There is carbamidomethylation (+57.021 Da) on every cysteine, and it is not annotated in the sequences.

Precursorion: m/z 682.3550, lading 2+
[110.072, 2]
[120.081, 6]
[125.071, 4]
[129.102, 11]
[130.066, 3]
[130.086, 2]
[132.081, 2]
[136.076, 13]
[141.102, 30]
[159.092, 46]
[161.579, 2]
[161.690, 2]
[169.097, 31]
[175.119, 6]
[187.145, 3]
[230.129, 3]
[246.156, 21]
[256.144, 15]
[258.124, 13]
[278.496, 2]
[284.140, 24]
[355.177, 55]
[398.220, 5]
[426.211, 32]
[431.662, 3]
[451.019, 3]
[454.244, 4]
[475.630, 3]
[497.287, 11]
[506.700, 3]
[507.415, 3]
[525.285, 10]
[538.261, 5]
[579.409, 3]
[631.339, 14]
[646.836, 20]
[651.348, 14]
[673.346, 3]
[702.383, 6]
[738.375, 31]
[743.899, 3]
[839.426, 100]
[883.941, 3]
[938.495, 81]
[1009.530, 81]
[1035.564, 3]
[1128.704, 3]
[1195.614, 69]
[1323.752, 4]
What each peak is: y1 = 175.119 | y2 = 246.156 | y4 = 538.261 | y5 = 651.348 | y6 = 738.375 | y7 = 839.426 | y8 = 938.495 | y9 = 1009.530 | y10 = 1195.614 | y11++ = 646.836 | b2 = 169.097 | b3 = 355.177 | b4 = 426.211 | b5 = 525.285 | a2 = 141.102 | a4 = 398.220 | a5 = 497.287 | precursor-H2O++ = 673.346 | int WA-CO = 230.129 | int PW-CO = 256.144 | int WA = 258.124 | int PW = 284.140 | int PWAV = 454.244 | imm. Y = 136.076 | imm. W = 159.092
ID: APWAVTSLYEAR (0.99)
Mods: none
Chemical formula: C63H94N16O18
Calculated monoisotopic mass: 1362.6932 Da
Precursor mass error: +1.6 ppm
Bonds covered: 10 of 11
Protein: Cholinesterase (BCHE, P06276)
Protein positions: 257-268
Observed mass: 1362.695 Da
Residues the ladder does not order: Y9-E10

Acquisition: Sample species: Homo sapiens. Fragmentation method: HCD.